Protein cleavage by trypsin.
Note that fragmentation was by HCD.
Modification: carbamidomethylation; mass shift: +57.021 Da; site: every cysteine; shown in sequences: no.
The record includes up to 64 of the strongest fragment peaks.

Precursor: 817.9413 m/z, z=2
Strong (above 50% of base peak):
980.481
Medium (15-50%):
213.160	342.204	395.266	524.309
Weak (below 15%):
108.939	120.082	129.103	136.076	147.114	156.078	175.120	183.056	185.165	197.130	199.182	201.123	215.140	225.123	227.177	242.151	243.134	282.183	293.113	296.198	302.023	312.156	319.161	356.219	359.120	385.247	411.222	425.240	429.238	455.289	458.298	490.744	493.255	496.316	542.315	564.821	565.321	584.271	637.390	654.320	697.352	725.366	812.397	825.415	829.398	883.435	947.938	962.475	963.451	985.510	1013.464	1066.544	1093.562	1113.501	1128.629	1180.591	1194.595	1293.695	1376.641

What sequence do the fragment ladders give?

The precursor appears at m/z 817.9413 with charge 2+; its neutral mass is 1633.868 Da.

Here is the y series, read from the C-terminus and starting from water plus a proton (19.018):
y1 156.078: +137.060 = H
y 654.320: +498.242 = an open gap
y 725.366: +71.046 = A
y 812.397: +87.031 = S
y 883.435: +71.038 = A
y 980.481: +97.046 = P
y 1093.562: +113.081 = L/I
y 1180.591: +87.029 = S
Mass difference, last y ion to MH+: 454.28 = an open gap

b series, read from the N-terminus, starting from a proton (1.007):
b2 213.160: +212.153 = a gap that could be L/I + V
b3 342.204: +129.044 = E
b4 455.289: +113.085 = L/I
b5 542.315: +87.026 = S

Reading, N- to C-terminus: {212.153}ELSLPASA{498.242}H (unresolved stretches are given as masses). Any L could be I.

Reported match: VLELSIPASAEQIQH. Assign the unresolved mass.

Gap 212.153 -> VL (212.152)
Gap 498.242 -> EQIQ (498.244)
The whole peptide comes to 1633.868 Da, against 1633.868 measured.

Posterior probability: 0.99
Explained peaks: y1 (156.078) | a2 (185.165) | int(LS) (201.123) | b2 (213.160) | int(LE-28) (215.140) | int(LE-18) (225.123) | int(QI) (242.151) | int(LE) (243.134) | int(IPA) (282.183) | b3 (342.204) | int(LEL) (356.219) | b4 (455.289) | y9^2 (490.744) | b5-18 (524.309) | b5 (542.315) | int(PASAEQ) (584.271) | b6-18 (637.390) | y5 (654.320) | y6 (725.366) | y7 (812.397) | y8 (883.435) | y9-18 (962.475) | y9-17 (963.451) | y9 (980.481) | y10 (1093.562) | y11 (1180.591) | y12 (1293.695)